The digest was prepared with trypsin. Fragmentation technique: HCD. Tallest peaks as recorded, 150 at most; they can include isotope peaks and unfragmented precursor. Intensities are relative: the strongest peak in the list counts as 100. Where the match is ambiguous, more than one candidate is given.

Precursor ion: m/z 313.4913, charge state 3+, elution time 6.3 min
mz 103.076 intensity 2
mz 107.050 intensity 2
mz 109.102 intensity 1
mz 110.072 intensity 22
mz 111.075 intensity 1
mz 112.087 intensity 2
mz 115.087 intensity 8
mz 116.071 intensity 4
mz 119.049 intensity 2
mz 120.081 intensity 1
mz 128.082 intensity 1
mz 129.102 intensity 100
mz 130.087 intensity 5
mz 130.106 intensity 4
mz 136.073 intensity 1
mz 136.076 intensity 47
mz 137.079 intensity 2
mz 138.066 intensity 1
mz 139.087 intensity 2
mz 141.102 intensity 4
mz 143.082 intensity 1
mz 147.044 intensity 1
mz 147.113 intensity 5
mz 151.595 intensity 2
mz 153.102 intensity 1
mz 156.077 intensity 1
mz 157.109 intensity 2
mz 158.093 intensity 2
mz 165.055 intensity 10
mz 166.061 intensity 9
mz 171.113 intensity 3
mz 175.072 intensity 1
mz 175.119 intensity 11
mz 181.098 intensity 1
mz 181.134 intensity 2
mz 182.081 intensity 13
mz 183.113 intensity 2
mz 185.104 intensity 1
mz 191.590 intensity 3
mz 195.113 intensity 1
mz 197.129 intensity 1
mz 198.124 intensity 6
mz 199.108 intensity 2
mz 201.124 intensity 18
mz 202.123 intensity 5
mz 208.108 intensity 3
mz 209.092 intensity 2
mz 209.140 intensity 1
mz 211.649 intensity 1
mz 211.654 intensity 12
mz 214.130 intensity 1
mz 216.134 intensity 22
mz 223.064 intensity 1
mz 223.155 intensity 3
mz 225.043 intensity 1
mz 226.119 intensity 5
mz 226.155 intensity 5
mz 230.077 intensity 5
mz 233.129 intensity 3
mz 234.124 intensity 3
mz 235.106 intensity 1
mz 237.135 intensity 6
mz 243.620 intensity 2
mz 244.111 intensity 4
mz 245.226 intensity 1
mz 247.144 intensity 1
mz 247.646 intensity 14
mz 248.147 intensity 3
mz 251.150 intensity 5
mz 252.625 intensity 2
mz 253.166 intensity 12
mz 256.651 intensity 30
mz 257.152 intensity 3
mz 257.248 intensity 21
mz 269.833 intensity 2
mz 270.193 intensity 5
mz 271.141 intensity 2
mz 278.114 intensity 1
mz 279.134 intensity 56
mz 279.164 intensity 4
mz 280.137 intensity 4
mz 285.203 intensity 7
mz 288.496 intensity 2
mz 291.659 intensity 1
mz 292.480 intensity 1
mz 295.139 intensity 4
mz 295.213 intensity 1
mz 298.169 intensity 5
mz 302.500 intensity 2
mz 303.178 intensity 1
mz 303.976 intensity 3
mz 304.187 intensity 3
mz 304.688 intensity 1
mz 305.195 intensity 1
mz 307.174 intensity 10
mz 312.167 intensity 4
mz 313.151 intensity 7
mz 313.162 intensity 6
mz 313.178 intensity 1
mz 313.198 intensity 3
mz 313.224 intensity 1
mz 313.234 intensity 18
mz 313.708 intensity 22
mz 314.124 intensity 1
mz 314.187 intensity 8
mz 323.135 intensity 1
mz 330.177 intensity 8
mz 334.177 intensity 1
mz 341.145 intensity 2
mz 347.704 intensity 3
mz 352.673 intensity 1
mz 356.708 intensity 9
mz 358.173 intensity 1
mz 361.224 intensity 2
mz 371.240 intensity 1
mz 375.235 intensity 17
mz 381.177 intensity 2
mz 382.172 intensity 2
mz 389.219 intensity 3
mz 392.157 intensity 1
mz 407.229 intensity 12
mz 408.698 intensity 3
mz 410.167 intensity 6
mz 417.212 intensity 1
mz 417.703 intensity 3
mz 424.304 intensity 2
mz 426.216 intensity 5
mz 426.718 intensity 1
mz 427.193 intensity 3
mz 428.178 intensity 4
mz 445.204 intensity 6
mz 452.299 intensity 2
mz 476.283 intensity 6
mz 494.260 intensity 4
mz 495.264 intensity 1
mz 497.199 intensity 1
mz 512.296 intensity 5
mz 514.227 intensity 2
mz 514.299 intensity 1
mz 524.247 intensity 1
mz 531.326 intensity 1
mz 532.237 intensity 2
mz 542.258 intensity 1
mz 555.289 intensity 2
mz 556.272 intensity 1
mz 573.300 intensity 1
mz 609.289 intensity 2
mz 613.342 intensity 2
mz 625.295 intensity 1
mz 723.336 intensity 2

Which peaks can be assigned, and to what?
y1 +Y at 182.081 | y2 +P at 279.134 | y3 +K at 407.229 | y4 +S at 494.260 | y5 +D at 609.289 | y6 +N at 723.336 | y7++ +K at 426.216 | b2 +SK at 216.134 | b3 +N at 330.177 | b4 +D at 445.204 | b5 +S at 532.237 | y3-H2O at 389.219 | y7-H2O++ at 417.212 | y7-NH3++ at 417.703 | b2-H2O at 198.124 | b2-NH3 at 199.108 | b4-H2O at 427.193 | b4-NH3 at 428.178 | b5-H2O at 514.227 | internal KND at 358.173 | Y immonium at 136.076 | Y immonium 13C at 137.079 | y2 13C at 280.137 | y7++ 13C at 426.718 | y4 13C at 495.264

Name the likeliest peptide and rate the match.
SKNDSKPY [secure, 99%]

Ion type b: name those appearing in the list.
b2, b3, b4 and b5.

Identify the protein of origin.
CUGBP Elav-like family member 1 (Celf1, P28659), residues 479 to 486 (shared; other genes: 1).

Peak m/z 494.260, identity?
m/z 494.260 is identified as y4, representing the last 4 residues (SKPY), charge 1+.

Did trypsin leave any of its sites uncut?
Yes: after K2 (1 in all).